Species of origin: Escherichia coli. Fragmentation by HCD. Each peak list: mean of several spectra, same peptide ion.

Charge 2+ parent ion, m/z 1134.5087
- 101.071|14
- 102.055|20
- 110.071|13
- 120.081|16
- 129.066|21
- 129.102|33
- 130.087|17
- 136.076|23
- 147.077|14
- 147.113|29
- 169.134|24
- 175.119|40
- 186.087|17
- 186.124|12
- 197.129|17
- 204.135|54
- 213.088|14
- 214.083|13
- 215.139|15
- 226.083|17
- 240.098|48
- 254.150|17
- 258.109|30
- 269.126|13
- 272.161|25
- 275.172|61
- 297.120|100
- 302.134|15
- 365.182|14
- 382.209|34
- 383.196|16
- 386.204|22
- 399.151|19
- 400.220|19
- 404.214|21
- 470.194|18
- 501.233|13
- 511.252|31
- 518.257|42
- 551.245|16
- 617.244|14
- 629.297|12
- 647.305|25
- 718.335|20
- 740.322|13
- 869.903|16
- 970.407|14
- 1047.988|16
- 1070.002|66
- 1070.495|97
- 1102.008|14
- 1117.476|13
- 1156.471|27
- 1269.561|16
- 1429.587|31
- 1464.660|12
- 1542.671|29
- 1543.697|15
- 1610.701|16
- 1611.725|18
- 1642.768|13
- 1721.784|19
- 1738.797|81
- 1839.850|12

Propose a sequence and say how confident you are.
1. EQGLTPVLC[Phospho]IGETEAENEAGK | 99%

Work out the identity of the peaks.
{"y1": 147.113, "y2": 204.135, "y3": 275.172, "y4": 404.214, "y5": 518.257, "y6": 647.305, "y7": 718.335, "b2": 258.109, "y1-H2O": 129.102, "y1-NH3": 130.087, "y2-H2O": 186.124, "y4-H2O": 386.204, "y5-NH3": 501.233, "y6-H2O": 629.297, "b2-H2O": 240.098, "b3-H2O": 297.120, "b5-H2O": 511.252, "a1": 102.055, "internal AG": 129.066, "internal PV-CO": 169.134, "internal QG": 186.087, "internal PV": 197.129, "internal LT": 215.139, "internal GLT-H2O": 254.150, "internal GLT": 272.161, "internal TEA": 302.134, "internal QGLT": 400.220, "Imm-Q": 101.071}

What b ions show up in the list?
b2.